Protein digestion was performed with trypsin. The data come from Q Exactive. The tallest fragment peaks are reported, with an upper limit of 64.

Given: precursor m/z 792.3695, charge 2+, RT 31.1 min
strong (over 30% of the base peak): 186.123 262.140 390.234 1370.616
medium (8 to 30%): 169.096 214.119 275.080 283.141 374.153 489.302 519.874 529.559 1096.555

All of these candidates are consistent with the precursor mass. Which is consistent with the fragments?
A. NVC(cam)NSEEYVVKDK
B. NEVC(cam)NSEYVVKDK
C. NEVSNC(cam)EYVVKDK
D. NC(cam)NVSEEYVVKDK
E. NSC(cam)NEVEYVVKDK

Best fit: A

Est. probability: 99%
Fragment annotation: 186.123 a2 | 214.119 b2 | 262.140 y2 | 275.080 internal C(cam)N | 374.153 b3 | 390.234 y3 | 489.302 y4 | 1096.555 y9 | 1370.616 y11